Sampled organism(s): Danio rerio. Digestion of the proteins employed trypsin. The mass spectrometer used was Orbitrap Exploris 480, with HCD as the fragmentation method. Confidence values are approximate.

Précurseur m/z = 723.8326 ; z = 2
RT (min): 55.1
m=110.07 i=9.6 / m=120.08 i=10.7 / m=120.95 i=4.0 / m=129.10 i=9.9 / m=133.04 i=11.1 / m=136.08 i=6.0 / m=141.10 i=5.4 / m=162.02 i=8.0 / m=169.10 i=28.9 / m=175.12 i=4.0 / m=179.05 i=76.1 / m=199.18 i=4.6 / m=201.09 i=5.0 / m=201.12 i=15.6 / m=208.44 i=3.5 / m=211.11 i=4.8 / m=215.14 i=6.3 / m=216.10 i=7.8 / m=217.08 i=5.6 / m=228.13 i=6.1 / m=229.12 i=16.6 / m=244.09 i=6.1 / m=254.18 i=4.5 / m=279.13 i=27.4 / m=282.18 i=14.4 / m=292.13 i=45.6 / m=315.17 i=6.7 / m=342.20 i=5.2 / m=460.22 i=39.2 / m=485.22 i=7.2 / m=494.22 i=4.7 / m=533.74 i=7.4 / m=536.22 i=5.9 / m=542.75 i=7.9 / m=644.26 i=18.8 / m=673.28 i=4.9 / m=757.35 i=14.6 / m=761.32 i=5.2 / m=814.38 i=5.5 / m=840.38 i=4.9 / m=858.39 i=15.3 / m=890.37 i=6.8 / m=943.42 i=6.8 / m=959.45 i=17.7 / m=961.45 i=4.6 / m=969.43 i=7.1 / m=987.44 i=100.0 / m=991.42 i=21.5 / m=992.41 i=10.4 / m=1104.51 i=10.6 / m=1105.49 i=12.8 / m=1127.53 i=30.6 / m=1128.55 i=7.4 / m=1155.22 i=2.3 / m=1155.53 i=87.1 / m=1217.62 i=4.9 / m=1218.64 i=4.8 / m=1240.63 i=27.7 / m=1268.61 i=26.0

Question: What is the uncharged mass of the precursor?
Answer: 1445.651 Da, found by subtracting 1.00728 from the m/z and multiplying the difference by 2.

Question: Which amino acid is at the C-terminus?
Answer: Cysteine [C].

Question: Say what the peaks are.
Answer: b9+ at 987.44, b11+ at 1155.53, y1+ at 179.05, y2+ at 292.13, y4+ at 460.22, a11+ at 1127.53, int. PA at 169.10, a12+ at 1240.63, b12+ at 1268.61, b6+ at 644.26, a9+ at 959.45, int. DI at 229.12, int. DI-CO at 201.12, b8+ at 858.39, b7+ at 757.35, int. PAI at 282.18, imm C(cam) at 133.04, b10++ at 542.75, a3+ at 216.10, b10-H2O++ at 533.74, b9-H2O++ at 485.22, b9-H2O+ at 969.43, int. IT at 215.14, b3+ at 244.09, int. PA-CO at 141.10, b8-H2O+ at 840.38, b9++ at 494.22

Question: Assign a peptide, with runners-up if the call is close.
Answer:
  AGDREDITEPAIC(+57.02) - 99%

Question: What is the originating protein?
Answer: Catenin beta-1 (ctnnb1, F1QGH7), residues 453 to 465.